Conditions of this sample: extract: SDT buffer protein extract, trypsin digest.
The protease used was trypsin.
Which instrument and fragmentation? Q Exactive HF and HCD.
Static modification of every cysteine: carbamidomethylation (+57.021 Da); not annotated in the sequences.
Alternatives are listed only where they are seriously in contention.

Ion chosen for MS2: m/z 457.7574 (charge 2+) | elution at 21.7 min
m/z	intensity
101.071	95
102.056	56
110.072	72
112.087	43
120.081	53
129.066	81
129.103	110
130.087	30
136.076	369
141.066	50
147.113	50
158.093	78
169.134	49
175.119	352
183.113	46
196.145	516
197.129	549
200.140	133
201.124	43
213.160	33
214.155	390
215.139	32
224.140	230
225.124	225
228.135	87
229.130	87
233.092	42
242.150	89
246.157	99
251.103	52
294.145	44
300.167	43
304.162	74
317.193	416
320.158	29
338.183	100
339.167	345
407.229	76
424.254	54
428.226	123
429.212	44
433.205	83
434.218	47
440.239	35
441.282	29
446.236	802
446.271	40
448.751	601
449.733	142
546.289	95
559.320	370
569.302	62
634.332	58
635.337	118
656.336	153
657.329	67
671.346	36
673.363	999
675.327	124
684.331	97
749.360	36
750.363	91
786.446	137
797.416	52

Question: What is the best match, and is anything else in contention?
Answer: QLNIEAAR
Assignment confidence: secure

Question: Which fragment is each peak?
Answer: 175.119 y1, 246.157 y2, 317.193 y3, 446.236 y4, 559.320 y5, 673.363 y6, 786.446 y7, 242.150 b2, 158.093 y1-NH3, 229.130 y2-NH3, 300.167 y3-NH3, 428.226 y4-H2O, 429.212 y4-NH3, 656.336 y6-NH3, 224.140 b2-H2O, 225.124 b2-NH3, 338.183 b3-H2O, 339.167 b3-NH3, 101.071 a1, 214.155 a2, 448.751 precursor-H2O(2+), 200.140 int LN-CO, 228.135 int LN, 102.056 Imm-E, 112.087 Imm-R-NH3